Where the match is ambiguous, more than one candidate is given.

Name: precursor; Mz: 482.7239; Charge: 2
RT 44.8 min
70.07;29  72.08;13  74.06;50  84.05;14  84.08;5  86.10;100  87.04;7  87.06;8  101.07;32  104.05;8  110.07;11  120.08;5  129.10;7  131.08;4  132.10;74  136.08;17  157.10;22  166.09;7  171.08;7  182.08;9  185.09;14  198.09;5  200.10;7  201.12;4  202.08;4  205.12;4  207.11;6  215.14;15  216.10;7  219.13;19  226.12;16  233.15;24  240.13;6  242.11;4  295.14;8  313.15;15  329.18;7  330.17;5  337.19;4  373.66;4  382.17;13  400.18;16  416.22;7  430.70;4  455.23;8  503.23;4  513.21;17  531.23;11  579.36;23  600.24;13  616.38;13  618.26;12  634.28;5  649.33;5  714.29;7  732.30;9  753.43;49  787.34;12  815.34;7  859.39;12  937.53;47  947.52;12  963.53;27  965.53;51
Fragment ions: 132.10 [y1+], 233.15 [y2+], 185.09 [b2+], 313.15 [b3+], 400.18 [b4+], 531.23 [b5+], 618.26 [b6+], 732.30 [b7+], 215.14 [y2-H2O+], 329.18 [y3-H2O+], 330.17 [y3-NH3+], 416.22 [y4-H2O+], 634.28 [y6-H2O+], 295.14 [b3-H2O+], 382.17 [b4-H2O+], 513.21 [b5-H2O+], 600.24 [b6-H2O+], 714.29 [b7-H2O+], 815.34 [b8-H2O+], 157.10 [a2+], 503.23 [a5+], 198.09 [int QS-H2O], 202.08 [int SN], 216.10 [int QS], 226.12 [int PQ], 70.07 [P immonium], 74.06 [T immonium], 84.05 [Q-NH3 immonium], 86.10 [L/I immonium], 87.06 [N immonium], 101.07 [Q immonium], 104.05 [M immonium]
Best hit: SPQSMSNTL (prob. 0.99)
Calculated monoisotopic mass: 963.4331 Da; Precursor error: +0.1 ppm; Bond coverage: 7 of 8; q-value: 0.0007; Protein: Mucin-16 (MUC16, Q8WXI7); Protein positions: 4800-4808; Taxon: Homo sapiens; Observed mass: 963.433 Da; Order taken from the database: S1-P2

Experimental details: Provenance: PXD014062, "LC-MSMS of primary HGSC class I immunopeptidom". Organism of origin: Homo sapiens. Take into account that no protease digestion was applied to these peptides. Measured on Q Exactive HF.